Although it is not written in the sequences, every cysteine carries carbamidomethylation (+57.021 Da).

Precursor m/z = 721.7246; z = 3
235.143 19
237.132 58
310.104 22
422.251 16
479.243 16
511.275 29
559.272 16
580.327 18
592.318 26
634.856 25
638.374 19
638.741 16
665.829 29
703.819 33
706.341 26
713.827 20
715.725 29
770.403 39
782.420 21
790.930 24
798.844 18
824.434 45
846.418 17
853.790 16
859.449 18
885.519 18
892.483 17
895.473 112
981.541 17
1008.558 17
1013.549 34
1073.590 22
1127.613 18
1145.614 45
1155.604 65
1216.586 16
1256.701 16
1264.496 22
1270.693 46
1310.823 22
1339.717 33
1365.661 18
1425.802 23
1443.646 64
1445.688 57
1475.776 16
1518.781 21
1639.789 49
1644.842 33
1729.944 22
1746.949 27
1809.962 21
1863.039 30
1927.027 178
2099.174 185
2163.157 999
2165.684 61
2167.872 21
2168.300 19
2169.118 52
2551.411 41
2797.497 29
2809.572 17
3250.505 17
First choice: HVGLIHM(+15.99)LTHLAEALHQAR, fairly confident, 90%
Modified residues: oxidation on M7 | Error: -0.5 ppm | Intensity explained: 56% | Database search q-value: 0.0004 | Stretches of unproven order: G3-T9, E13-A14, H16-R19
Fragment assignments: 511.275 is y4 | 824.434 is y7 | 895.473 is y8 | 1008.558 is y9 | 1145.614 is y10 | 1927.027 is y17 | 1013.549 is y18^2+ | 237.132 is b2 | 1155.604 is b10 | 634.856 is b11^2+ | 1339.717 is b12 | 770.403 is b14^2+ | 1127.613 is y10-H2O | 1863.039 is y17-CH4SO | 715.725 is precursor-H2O^3+ | 2163.157 is precursor

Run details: Sample from Mus musculus. Enzymatic digestion was performed using trypsin. Instrument of acquisition: timsTOF Pro. Multiply charged fragments may be listed at their singly charged m/z, since the data were charge-deconvoluted.